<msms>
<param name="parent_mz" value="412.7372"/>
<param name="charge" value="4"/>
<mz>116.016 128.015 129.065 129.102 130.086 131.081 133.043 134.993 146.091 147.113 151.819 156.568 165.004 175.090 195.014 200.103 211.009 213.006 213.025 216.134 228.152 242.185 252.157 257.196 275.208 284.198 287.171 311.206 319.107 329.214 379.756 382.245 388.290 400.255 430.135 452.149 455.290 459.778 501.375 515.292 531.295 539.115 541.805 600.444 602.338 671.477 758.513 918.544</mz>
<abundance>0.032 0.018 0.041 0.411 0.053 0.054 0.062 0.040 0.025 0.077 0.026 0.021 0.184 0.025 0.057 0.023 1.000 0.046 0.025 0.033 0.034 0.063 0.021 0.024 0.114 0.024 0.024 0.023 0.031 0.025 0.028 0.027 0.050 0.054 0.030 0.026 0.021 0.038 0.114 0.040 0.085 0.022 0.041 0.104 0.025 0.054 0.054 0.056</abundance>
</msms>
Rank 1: ASKIMAQC(+57.02)SAVLLKK (very strong)
PTMs: carbamidomethylation on C8; Calculated monoisotopic mass: 1646.9212 Da; Measured neutral mass: 1646.920 Da
Peaks accounted for:
mz,ion
147.113,y1
275.208,y2
388.290,y3
501.375,y4
600.444,y5
671.477,y6
758.513,y7
379.756,y7 2+
918.544,y8
459.778,y8 2+
287.171,b3
400.255,b4
531.295,b5
602.338,b6
129.102,y1-H2O
130.086,y1-NH3
257.196,y2-H2O
515.292,y9-NH3 2+
382.245,b4-H2O
131.081,a2
284.198,internal-AVL
311.206,internal-SKI-H2O
319.107,internal-C(+57.02)SA
329.214,internal-SKI
133.043,imm C(cam)

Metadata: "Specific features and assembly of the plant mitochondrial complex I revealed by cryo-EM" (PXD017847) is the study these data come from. The sample material stems from Brassica oleracea var. botrytis. Instrument of acquisition: Q Exactive.